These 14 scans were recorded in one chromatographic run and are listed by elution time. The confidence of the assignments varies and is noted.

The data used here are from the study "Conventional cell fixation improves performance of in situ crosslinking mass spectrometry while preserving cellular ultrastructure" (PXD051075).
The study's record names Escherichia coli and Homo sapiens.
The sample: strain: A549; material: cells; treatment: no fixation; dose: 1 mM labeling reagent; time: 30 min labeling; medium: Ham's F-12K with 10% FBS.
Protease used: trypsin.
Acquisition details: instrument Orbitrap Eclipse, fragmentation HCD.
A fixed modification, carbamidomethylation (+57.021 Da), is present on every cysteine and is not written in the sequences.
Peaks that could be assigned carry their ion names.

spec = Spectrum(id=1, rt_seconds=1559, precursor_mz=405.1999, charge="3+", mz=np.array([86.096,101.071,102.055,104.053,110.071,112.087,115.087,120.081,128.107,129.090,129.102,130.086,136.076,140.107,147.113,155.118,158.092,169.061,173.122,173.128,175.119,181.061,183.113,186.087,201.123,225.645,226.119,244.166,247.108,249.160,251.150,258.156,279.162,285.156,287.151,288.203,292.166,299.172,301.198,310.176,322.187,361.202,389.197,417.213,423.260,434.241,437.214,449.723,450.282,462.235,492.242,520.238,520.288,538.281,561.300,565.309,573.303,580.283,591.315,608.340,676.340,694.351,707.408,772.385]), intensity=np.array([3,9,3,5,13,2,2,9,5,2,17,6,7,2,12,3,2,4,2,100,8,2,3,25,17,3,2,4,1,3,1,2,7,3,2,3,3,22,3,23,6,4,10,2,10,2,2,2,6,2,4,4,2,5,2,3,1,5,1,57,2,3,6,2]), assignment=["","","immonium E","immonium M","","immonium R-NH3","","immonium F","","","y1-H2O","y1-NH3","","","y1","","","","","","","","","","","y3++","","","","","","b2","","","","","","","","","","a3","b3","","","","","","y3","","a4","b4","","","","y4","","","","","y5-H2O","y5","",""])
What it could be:
#1 RTMMEDFRK [90%]
Modified residues: none | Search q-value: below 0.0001 | Residues the ladder does not order: R1-T2, F7-R8

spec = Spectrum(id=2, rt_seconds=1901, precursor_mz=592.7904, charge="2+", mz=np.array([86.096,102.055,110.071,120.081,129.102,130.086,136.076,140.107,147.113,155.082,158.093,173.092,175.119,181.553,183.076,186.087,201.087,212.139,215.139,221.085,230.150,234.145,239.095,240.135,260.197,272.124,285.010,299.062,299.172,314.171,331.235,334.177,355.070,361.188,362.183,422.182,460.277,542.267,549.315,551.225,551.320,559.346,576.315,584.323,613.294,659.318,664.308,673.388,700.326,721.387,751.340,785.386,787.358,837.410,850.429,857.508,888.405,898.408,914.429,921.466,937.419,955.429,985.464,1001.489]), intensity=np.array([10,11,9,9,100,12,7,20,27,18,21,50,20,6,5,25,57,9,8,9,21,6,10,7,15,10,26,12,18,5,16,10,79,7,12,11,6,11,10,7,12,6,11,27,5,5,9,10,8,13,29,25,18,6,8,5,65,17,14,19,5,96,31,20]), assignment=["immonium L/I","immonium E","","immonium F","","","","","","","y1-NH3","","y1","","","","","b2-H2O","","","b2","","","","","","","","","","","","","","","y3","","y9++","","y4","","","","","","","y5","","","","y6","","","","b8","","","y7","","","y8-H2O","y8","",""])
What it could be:
#1 TKGFSLESCR [99%]
Modified residues: only the fixed ones | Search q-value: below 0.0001 | Residues the ladder does not order: none
Likely co-fragmented peptide: AEAESM(ox)YQIK [z=2] - y1 147.11, b2 201.09, y2 260.20, b3 272.12, y4 551.32, y6 785.39, y7 914.43, y8 985.46

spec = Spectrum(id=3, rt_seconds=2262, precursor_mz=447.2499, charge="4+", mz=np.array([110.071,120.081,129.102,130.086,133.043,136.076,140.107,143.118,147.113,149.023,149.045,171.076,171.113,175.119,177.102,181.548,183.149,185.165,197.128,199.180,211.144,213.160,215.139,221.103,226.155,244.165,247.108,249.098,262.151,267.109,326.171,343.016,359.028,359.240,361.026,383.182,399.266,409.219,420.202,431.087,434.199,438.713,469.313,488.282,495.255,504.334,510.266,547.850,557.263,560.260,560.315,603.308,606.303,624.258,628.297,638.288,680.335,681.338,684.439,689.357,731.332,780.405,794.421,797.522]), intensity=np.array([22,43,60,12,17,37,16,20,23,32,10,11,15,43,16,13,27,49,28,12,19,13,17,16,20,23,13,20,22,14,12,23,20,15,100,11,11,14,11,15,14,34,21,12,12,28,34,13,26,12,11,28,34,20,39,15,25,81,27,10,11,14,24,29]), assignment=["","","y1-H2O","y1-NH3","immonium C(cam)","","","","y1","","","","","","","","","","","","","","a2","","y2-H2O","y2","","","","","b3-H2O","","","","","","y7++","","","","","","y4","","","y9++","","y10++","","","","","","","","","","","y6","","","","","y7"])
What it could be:
#1 ELTSTCSPIISKPKPK [90%]
Modified residues: only the fixed ones | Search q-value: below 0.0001 | Residues the ladder does not order: E1-C6, P8-I9, S11-K12, P13-K14

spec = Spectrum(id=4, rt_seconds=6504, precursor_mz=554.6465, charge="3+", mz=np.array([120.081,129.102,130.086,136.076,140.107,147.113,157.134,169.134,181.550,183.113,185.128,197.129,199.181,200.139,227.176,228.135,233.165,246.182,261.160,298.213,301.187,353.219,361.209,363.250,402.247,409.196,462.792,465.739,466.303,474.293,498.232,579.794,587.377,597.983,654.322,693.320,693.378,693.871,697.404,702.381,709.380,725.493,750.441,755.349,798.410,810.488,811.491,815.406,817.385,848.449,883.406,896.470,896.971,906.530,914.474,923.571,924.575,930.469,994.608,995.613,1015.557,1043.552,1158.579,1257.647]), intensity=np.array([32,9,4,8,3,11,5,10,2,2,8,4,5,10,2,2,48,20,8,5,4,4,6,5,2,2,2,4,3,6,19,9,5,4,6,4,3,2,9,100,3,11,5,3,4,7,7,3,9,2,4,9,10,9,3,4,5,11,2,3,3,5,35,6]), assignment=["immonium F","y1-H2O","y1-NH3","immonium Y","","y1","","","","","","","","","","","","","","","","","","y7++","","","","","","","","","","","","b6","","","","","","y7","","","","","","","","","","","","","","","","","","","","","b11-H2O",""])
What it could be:
#1 YKASQDPFPAAIILK [60%]
Likely co-fragmented peptide: IAILGFAFKK [z=2] - b2 185.13, b3 298.21, y6 697.40, y7 810.49, y8 923.57, y9 994.61

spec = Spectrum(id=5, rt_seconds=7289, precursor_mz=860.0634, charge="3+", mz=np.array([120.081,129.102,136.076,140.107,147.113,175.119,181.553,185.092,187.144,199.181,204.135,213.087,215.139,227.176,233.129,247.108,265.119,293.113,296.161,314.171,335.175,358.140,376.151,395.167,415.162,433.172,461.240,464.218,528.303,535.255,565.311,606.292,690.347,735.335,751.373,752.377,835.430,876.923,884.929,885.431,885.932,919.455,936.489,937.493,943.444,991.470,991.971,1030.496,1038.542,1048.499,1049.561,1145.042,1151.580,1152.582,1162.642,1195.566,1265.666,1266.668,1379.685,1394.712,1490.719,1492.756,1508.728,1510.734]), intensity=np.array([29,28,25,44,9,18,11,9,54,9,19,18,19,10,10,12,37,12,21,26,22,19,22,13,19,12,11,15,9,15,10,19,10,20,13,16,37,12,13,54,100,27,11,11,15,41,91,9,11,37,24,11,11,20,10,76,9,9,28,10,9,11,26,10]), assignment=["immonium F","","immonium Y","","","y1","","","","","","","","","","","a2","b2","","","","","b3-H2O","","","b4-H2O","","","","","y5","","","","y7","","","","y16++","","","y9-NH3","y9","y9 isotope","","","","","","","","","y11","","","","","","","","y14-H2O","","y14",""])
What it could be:
#1 EYTGFPDPYDELNTGKGEGVAYR [90%]
Modified residues: none | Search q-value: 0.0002 | Residues the ladder does not order: E1-Y2, T3-D7, P8-Y9, D10-L12, N13-T14, G15-K16, G17-E18, G19-Y22

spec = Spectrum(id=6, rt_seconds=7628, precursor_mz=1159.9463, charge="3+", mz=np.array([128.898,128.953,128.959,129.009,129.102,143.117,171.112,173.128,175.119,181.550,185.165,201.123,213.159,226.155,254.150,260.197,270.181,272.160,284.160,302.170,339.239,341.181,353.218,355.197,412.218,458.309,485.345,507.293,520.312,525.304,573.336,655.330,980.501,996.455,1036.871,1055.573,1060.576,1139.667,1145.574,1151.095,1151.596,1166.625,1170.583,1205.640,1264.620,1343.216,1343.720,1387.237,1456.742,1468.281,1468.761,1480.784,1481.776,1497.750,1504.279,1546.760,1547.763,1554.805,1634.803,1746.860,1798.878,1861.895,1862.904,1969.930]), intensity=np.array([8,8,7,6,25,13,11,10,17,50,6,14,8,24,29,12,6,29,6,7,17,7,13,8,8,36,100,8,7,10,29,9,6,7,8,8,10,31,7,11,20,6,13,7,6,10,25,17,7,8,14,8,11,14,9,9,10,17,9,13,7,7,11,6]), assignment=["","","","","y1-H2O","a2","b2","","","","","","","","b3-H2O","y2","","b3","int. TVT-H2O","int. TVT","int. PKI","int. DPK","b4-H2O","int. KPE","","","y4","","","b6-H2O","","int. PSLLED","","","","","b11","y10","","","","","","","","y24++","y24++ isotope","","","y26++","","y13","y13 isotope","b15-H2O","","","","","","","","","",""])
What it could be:
#1 GITVTAYSPLGSPDRPWAKPEDPSLLEDPKIK [90%]
Modified residues: none | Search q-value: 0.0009 | Residues the ladder does not order: G1-I2, V4-A6, Y7-S8, P9-G11, S12-K19, P20-D22, P23-D28, P29-K30, I31-K32

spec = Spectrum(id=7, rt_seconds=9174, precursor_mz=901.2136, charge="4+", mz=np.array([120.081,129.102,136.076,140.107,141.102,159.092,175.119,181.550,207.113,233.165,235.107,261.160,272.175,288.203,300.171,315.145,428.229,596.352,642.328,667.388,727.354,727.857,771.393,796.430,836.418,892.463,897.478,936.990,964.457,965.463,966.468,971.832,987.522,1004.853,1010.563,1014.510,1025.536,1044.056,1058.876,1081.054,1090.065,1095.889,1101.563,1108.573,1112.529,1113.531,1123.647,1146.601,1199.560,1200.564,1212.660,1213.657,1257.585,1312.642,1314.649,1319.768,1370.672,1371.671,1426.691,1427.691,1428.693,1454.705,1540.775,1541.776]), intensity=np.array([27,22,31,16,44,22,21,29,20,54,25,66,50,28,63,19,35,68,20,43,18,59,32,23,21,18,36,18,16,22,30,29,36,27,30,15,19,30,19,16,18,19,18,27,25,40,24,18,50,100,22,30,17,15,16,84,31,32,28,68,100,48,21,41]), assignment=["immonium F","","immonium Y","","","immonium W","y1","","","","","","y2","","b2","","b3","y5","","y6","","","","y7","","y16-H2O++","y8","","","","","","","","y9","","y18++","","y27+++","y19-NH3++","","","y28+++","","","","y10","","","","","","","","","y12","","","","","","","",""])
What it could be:
#1 IWQYVYSKDQLQTFSEEHPVLLTEAPLNPR [90%]
Modified residues: none | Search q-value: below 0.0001 | Residues the ladder does not order: I1-W2, Y4-Q12, T13-H18, P19-V20, P26-N28

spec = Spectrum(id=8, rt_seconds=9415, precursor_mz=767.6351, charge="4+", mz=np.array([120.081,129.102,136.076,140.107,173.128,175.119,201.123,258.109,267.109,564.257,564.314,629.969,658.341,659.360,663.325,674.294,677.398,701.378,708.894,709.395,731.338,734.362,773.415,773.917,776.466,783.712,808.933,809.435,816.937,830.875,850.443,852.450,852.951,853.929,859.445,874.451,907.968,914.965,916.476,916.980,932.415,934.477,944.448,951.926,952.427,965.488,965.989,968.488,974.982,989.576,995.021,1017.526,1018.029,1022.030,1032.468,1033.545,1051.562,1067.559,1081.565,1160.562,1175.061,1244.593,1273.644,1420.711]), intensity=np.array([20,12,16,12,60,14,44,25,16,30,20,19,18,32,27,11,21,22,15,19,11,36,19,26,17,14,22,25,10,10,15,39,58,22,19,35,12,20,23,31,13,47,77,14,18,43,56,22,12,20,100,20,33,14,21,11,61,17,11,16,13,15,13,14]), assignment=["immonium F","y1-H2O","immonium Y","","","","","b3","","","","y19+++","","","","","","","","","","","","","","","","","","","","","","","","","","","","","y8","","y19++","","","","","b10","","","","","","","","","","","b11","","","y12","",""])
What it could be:
#1 EAGFPPGVVNIVPGYGPTAGAAISSHMDIDK [60%]
Likely co-fragmented peptide: EHPDRFIECYIAEQNMVSIAVGCATR [z=4] - y1 175.12, b2 267.11, y5 564.26, y6 663.33, y7 734.36, y9 934.48, y10 1033.55

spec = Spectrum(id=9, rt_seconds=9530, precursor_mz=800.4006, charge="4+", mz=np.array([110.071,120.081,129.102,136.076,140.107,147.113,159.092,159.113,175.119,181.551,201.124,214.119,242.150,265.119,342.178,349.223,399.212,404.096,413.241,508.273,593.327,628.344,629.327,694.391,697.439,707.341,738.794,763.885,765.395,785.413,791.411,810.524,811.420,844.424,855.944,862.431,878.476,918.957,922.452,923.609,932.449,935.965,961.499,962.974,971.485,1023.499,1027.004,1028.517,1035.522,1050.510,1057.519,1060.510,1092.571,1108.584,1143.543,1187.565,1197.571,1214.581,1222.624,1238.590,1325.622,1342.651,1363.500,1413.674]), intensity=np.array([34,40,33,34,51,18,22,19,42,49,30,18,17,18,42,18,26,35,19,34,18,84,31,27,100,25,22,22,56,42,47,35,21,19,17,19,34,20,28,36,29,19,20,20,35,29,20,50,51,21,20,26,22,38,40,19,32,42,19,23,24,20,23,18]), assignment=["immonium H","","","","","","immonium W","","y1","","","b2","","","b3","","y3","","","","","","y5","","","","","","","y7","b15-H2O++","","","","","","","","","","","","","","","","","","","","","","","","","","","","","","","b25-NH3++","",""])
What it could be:
#1 VNQIGSVTEAIQACKLAQENGW(ox)GVMVSHR [40%]
#2 VNQIGSVTEAIQACKLAQENGWGVM(ox)VSHR [20%]
Likely co-fragmented peptide: GRPEPLDLHLGMFLPTLLHQATAEQQER [z=4] - b7 765.40, b8 878.48, y8 932.45, y9 1060.51, y10 1197.57

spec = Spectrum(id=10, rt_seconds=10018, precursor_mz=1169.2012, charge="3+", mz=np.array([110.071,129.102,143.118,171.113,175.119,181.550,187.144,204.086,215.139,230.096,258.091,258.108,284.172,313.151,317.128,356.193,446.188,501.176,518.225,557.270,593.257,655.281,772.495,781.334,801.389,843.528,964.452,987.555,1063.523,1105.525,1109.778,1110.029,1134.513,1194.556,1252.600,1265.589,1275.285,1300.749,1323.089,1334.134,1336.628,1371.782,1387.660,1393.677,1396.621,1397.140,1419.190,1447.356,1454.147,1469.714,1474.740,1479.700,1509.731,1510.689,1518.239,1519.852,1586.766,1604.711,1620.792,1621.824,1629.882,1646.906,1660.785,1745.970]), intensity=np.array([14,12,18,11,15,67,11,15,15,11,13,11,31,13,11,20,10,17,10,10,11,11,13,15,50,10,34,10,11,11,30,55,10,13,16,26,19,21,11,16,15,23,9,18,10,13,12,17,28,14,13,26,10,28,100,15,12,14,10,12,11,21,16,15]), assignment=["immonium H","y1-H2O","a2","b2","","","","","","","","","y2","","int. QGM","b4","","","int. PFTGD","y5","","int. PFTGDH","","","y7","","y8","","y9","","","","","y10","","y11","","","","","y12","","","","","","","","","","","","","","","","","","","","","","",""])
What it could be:
#1 AVQGMLDFDYVCSRDEPSVAAMVYPFTGDHK [90%]
Modified residues: only the fixed ones | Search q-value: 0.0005 | Residues the ladder does not order: A1-V2, Q3-G4, M5-V19, P25-F26, T27-D29, H30-K31

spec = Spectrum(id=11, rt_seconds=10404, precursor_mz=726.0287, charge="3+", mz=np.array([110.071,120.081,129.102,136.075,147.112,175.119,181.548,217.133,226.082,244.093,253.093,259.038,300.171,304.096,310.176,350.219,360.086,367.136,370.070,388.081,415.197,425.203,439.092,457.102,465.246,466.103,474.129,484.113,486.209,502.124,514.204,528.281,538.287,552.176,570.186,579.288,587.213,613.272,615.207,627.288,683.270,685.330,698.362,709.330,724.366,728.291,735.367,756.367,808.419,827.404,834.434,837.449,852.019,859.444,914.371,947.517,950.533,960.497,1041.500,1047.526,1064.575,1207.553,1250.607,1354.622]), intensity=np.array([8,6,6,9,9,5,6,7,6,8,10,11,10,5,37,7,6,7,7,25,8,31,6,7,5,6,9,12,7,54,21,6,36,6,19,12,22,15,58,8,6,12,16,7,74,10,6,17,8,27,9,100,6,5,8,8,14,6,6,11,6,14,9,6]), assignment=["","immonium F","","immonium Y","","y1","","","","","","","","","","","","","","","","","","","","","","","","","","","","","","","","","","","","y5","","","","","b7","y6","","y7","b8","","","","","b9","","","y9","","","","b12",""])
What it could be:
#1 AGYTDKVVIGMDVAASEFFR [90%]
Modified residues: none | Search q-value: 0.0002 | Residues the ladder does not order: A1-V7, G10-M11, S16-F19

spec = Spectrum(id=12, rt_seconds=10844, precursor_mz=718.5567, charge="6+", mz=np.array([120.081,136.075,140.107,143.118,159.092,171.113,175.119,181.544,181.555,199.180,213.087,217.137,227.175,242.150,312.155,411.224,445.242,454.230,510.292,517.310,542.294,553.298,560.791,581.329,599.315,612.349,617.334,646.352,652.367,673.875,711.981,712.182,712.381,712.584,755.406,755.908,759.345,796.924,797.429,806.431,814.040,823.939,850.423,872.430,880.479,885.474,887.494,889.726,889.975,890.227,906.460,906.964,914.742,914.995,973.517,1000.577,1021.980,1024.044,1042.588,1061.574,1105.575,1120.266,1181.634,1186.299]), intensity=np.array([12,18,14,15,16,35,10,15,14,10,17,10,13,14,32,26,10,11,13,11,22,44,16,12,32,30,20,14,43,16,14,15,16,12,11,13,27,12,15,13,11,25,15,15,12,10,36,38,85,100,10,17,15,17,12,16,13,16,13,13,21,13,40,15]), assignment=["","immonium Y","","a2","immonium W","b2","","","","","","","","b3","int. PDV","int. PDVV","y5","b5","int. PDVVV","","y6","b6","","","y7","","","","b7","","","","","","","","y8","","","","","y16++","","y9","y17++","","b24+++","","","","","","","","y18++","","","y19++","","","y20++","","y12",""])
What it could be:
#1 VAAPDVVVPTLDTVRHEALLYTWLAEHKPLVLCGPPGSGK [90%]
Modified residues: only the fixed ones | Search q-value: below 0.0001 | Residues the ladder does not order: V1-A2, P4-D5, V8-L20, A25-K28, P29-V31, P36-K40

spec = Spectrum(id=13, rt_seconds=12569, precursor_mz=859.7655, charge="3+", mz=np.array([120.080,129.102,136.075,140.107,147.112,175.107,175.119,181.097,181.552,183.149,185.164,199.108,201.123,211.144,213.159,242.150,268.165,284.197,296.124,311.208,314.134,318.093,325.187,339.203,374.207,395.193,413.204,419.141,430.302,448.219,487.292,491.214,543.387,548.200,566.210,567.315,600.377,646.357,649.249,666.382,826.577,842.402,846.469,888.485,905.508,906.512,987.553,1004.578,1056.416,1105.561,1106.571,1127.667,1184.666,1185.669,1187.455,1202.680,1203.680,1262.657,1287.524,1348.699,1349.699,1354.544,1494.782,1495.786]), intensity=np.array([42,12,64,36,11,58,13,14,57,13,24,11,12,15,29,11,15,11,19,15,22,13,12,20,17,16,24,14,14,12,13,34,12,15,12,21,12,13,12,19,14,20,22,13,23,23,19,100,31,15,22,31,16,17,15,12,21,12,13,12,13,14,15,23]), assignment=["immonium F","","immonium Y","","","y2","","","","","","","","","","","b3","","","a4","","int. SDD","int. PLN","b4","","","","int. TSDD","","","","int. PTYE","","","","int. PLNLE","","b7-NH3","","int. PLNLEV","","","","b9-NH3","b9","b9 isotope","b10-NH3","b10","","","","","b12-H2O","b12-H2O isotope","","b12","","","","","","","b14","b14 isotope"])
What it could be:
#1 LGPAPLNLEVPTYEFTSDDMVIVG [90%]
Modified residues: none | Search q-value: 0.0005 | Residues the ladder does not order: L1-P3, P5-E9, P11-T12, Y13-E14, F15-I22, V23-G24

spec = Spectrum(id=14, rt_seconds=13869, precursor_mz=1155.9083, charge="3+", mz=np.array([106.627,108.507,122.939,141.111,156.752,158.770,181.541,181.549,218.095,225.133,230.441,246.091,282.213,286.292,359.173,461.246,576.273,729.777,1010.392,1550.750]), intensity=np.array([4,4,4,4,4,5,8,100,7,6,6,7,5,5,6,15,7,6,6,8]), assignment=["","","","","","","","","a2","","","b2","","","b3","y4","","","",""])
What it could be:
#1 NMITGTSQADCAVLIVAAGVGEFEAGISKNGQTR [60%]